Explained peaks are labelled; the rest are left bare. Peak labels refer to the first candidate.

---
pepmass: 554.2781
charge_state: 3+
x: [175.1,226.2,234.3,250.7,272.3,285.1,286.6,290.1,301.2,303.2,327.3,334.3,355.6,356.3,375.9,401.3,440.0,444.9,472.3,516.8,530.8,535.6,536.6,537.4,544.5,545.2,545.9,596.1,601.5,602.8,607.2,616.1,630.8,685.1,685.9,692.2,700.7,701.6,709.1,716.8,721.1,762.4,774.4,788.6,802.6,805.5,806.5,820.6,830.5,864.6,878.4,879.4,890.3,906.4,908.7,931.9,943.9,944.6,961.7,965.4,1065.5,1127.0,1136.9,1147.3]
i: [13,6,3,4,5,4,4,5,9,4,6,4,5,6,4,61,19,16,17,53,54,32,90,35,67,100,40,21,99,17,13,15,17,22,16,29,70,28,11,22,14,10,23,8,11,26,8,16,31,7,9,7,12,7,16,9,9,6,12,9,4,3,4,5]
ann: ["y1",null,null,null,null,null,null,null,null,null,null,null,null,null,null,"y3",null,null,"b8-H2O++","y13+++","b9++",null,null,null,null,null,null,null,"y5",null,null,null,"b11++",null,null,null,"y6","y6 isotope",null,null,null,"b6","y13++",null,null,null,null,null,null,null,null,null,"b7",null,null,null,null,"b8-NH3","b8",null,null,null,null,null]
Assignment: IM[+15.9949]QEEDKAVSIPER, 99%
Precursor mass error: -0.8 ppm; Intensity explained: 36%; Bond coverage: 7 of 13; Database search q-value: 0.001; Organism: Homo sapiens; Order taken from the database: M2-D6, S10-I11, P12-E13

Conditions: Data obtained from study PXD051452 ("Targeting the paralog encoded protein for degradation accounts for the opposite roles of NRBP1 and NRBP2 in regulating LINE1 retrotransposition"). The sample comes from Homo sapiens. The sample: strain: MCF-7; material: cells; extract: immunoprecipitate, in-gel trypsin digest. Digestion: trypsin. Expect fragment mass errors of up to 0.5 m/z.